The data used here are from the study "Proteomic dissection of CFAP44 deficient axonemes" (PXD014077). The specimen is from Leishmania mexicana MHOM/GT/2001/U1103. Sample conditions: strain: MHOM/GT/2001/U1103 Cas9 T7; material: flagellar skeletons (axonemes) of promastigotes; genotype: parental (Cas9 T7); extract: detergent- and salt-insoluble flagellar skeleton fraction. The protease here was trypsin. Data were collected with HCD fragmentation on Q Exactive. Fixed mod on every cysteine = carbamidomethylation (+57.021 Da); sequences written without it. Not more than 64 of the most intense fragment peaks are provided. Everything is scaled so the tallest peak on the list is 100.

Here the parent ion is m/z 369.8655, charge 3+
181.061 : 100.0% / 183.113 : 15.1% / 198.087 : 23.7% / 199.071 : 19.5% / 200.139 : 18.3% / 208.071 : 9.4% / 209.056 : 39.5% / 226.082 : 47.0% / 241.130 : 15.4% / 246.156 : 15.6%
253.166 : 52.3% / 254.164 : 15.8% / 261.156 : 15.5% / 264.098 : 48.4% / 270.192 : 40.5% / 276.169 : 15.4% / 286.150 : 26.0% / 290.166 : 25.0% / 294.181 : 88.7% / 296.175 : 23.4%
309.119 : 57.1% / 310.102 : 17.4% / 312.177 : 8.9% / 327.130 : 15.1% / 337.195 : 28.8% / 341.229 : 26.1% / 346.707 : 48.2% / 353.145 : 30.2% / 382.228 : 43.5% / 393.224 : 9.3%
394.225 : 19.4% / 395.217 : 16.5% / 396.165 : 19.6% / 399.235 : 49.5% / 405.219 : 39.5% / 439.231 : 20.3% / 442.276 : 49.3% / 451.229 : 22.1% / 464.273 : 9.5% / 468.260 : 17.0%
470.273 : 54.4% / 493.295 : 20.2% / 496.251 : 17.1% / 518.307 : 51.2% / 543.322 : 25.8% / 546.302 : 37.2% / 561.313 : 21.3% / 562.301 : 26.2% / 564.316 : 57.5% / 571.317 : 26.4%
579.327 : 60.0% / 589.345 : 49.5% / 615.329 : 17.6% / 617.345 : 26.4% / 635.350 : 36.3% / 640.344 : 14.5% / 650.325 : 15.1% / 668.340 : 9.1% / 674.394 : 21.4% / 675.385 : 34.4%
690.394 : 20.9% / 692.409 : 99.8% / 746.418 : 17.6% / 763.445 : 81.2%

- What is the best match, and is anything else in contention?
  {"ENTALREFK": "99%"}

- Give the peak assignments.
  692.409: y5, 294.181: y2, 763.445: y6, 579.327: y4, 470.273: internal ALRE, 399.235: internal LRE, 442.276: internal TALR, 346.707: y5^2, 226.082: b2-H2O, 382.228: y6^2, 546.302: internal LREF, 675.385: y5-NH3, 562.301: y4-NH3, 341.229: internal ALR, 290.166: y4^2, 674.394: y5-H2O, 561.313: y4-H2O, 746.418: y6-NH3, 276.169: y2-H2O, 327.130: b3-H2O, 668.340: b6-NH3

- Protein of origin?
  Paraflagellar rod component (LMXM_36_4230, E9ATK7), residues 570 to 578.

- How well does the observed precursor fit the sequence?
  m/z (calc) = 369.8646; error = +2.4 ppm.

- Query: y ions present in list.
  y2, y4, y5 and y6.